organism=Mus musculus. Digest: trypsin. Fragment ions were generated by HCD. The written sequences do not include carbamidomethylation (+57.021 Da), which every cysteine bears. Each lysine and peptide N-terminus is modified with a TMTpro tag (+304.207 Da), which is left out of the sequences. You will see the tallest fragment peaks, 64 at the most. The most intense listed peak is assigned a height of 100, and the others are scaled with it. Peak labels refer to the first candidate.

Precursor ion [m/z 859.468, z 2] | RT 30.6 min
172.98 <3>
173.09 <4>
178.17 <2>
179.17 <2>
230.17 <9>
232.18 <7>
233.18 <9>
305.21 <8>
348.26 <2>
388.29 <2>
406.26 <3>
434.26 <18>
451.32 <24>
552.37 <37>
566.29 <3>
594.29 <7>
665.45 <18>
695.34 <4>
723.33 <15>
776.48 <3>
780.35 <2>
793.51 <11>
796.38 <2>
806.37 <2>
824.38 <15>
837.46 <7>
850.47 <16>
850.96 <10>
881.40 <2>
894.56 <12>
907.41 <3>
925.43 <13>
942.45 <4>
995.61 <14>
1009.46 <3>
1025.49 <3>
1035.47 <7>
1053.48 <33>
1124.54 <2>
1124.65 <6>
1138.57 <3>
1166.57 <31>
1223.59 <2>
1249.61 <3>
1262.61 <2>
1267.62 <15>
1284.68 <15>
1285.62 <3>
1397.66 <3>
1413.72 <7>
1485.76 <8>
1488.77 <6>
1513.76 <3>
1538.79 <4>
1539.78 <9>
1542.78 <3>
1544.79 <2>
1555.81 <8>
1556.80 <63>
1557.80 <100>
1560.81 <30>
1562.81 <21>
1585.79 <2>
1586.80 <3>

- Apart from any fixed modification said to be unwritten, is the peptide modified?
  No modification to report.

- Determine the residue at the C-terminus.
  Residue: lysine (K).

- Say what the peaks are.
  451.32 y1 +K
552.37 y2 +T
665.45 y3 +I
793.51 y4 +Q
894.56 y5 +T
995.61 y6 +T
1124.65 y7 +E
1284.68 y8 +C
434.26 b1 +E
594.29 b2 +C
723.33 b3 +E
824.38 b4 +T
925.43 b5 +T
1053.48 b6 +Q
1166.57 b7 +I
1267.62 b8 +T
776.48 y4-NH3
806.37 b4-H2O
907.41 b5-H2O
1035.47 b6-H2O
1249.61 b8-H2O
406.26 a1
566.29 a2
695.34 a3
796.38 a4
1025.49 a6
1138.57 a7
850.47 p-H2O²⁺
850.96 p-NH3²⁺
305.21 whole tag

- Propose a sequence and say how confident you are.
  {"ECETTQITK": "99%"}

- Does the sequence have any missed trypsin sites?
  Count: 0.

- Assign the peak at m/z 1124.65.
  m/z 1124.65: y7, the last 7 residues (ETTQITK), charge 1+.

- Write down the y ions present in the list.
  y1, y2, y3, y4, y5, y6, y7 and y8.